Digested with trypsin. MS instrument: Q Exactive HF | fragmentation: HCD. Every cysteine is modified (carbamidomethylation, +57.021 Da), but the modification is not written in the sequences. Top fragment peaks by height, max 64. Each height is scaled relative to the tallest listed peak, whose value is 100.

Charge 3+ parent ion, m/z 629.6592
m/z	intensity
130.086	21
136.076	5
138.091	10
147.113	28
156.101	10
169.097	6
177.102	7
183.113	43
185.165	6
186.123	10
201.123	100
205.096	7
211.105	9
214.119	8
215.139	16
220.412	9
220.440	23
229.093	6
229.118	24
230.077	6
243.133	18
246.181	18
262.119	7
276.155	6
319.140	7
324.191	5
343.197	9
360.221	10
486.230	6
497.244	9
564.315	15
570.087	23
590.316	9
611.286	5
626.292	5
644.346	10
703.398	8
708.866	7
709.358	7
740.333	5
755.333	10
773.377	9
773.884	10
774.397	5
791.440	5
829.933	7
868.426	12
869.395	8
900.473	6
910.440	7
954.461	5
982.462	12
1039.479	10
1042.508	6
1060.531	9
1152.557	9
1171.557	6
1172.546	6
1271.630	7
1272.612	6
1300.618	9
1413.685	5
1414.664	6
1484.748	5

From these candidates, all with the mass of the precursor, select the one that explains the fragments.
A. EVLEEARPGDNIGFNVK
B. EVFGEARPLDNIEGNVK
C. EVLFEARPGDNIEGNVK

Option A. b and y ions matched: 11 for A, 5 for B and 7 for C.

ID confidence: confident
Annotation:
- 147.113: y(1)
- 246.181: y(2)
- 360.221: y(3)
- 564.315: y(5)
- 791.440: y(7)
- 1060.531: y(10)
- 644.346: y(12)^2
- 708.866: y(13)^2
- 773.377: y(14)^2
- 829.933: y(15)^2
- 229.118: b(2)
- 130.086: y(1)-NH3
- 343.197: y(3)-NH3
- 211.105: b(2)-H2O
- 324.191: b(3)-H2O
- 201.123: a(2)
- 319.140: int. GFN
- 486.230: int. EEAR
- 773.884: y(14)^2 iso1